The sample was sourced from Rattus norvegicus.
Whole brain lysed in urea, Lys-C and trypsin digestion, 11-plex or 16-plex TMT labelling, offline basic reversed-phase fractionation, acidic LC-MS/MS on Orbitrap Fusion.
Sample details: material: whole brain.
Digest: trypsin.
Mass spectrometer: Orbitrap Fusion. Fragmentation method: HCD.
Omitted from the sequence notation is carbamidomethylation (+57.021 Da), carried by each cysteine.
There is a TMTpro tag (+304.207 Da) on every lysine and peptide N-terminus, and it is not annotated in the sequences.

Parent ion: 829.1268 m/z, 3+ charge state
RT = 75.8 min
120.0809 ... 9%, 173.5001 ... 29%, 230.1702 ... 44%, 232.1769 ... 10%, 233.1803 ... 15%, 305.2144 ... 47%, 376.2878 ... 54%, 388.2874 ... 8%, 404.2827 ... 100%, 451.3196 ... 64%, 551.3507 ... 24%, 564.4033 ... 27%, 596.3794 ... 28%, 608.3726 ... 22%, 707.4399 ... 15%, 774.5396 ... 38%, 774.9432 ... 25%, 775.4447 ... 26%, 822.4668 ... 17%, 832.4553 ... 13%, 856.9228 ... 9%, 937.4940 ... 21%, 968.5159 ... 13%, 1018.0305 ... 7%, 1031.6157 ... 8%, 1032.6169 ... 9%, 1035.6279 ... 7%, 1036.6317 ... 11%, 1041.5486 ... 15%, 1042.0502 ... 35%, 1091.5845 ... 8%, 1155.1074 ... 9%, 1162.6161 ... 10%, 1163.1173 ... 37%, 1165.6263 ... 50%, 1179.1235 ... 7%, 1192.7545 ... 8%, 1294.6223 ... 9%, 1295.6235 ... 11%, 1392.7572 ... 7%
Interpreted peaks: {"imm. F": 120.0809, "intact tag": 305.2144, "a1": 376.2878, "b1": 404.2827, "y1": 451.3196, "b2": 551.3507, "y2": 564.4033, "y7++": 596.3794, "b3": 608.3726, "b4": 707.4399, "y4": 774.5396, "y10++": 774.9432, "y10++ isotope": 775.4447, "b5": 822.4668, "y11++": 832.4553, "b6": 937.4940, "b15++": 1018.0305, "y15++": 1041.5486, "y15++ isotope": 1042.0502, "b9": 1294.6223, "b9 isotope": 1295.6235}
Peptide: VFGVDDNQDFNRPIIK, probability 99%
Elemental formula: C100[13C]14H179N25[15N]4O32
Mass error: -1.5 ppm
Explained intensity: 67%
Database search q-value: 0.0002
Precursor neutral mass: 2484.359 Da
Residues the ladder does not order: N7-D9, F10-R12, P13-I14